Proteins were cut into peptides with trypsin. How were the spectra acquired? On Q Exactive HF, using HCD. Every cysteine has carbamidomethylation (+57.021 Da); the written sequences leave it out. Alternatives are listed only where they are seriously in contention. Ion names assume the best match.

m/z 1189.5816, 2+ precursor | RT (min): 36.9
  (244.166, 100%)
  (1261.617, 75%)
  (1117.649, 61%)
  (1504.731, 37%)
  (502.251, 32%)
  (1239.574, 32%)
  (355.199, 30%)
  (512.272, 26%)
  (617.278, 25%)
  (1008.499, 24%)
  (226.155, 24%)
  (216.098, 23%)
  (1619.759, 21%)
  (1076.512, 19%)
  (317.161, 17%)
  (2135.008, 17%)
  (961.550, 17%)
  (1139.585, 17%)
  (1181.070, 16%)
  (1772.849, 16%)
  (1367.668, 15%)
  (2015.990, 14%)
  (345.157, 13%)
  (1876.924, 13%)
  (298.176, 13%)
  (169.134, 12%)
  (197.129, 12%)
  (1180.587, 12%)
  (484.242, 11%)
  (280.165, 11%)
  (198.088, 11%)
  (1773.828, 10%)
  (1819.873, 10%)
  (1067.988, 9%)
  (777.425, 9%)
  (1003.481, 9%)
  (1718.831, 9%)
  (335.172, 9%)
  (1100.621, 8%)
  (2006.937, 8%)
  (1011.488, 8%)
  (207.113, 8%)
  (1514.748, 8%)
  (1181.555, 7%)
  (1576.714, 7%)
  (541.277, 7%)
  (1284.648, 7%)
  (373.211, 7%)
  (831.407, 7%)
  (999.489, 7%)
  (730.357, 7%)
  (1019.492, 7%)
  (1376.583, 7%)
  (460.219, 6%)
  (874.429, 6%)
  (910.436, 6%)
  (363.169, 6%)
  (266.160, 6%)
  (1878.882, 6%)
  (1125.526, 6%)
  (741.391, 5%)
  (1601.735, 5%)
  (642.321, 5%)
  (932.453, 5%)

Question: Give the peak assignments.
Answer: int(PV-CO) at 169.13, int(PV) at 197.13, b3-H2O at 198.09, b3 at 216.10, y2-H2O at 226.16, y2 at 244.17, int(HK) at 266.16, int(PVT-H2O) at 280.17, int(PVT) at 298.18, a4 at 335.17, b4-H2O at 345.16, y3-H2O at 355.20, b4 at 363.17, y3 at 373.21, b5 at 460.22, y4-H2O at 484.24, y4 at 502.25, int(PVTVD) at 512.27, b6-H2O at 541.28, y5 at 617.28, b7-H2O at 642.32, y6 at 730.36, b8-H2O at 741.39, y7 at 831.41, b9 at 874.43, y16²⁺ at 910.44, y8 at 932.45, y18-H2O²⁺ at 999.49, b19²⁺ at 1003.48, y18²⁺ at 1008.50, b10 at 1011.49, y9 at 1019.49, y10 at 1076.51, b11 at 1139.59, prec-H2O²⁺ at 1180.59, prec-NH3²⁺ at 1181.07, y11 at 1239.57, b12-H2O at 1284.65, y12 at 1367.67, y13 at 1504.73, y14-H2O at 1601.74, y14 at 1619.76, y15 at 1718.83, y16 at 1819.87, b18 at 1876.92, y18 at 2015.99, b20 at 2135.01

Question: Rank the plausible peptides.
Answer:
  GASFPVTVDHKYGSTTIDEEPK, high, 99%

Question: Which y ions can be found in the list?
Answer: y2, y3, y4, y5, y6, y7, y8, y9, y10, y11, y12, y13, y14, y15, y16 and y18.

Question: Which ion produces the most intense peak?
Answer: The ion observed at m/z 244.166 is y2. It represents the last 2 residues (PK), charge 1+.